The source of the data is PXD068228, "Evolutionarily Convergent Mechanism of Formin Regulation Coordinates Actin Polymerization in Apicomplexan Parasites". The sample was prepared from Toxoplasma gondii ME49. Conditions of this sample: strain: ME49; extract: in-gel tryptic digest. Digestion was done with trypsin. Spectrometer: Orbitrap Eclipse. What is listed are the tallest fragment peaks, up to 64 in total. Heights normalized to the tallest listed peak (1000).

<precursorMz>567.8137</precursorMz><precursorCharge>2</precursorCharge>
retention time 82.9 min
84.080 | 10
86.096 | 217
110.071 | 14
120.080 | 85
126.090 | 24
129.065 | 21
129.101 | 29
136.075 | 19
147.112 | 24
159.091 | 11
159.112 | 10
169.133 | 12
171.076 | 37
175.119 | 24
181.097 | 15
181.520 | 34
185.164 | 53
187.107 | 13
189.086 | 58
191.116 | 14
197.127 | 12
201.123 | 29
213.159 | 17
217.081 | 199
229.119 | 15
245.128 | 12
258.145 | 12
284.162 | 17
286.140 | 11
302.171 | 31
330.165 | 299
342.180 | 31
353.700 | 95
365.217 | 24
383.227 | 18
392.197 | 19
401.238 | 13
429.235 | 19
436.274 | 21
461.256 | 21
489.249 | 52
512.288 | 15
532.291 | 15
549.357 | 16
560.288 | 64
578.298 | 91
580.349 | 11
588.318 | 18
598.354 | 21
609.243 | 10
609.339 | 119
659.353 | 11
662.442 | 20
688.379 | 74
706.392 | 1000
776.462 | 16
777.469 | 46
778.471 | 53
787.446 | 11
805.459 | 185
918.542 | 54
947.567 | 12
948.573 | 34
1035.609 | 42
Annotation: 147.11 [y1] | 365.22 [y3] | 512.29 [y4] | 609.34 [y5] | 706.39 [y6] | 353.70 [y6++] | 805.46 [y7] | 918.54 [y8] | 217.08 [b2] | 330.17 [b3] | 429.24 [b4] | 129.10 [y1-H2O] | 201.12 [y2-NH3] | 189.09 [a2] | 302.17 [a3] | 401.24 [a4] | 169.13 [internal-VP-CO] | 185.16 [internal-IV-CO] | 197.13 [internal-VP] | 213.16 [internal-IV] | 229.12 [internal-DI] | 245.13 [internal-PF] | 342.18 [internal-PPF] | 392.20 [internal-PFF] | 489.25 [internal-PPFF] | 560.29 [internal-PPFFA] | 84.08 [imm(K-NH3)] | 86.10 [imm(L/I)] | 120.08 [imm(F)]
Peptide call: TDIVPPFFAK (99%)
Elemental formula: C56H83N11O14
Error: +0.7 ppm
Explained intensity: 77%
Bond coverage: 7 of 9
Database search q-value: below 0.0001
Observed mass: 1133.613 Da
Residues the ladder does not order: T1-D2, F8-A9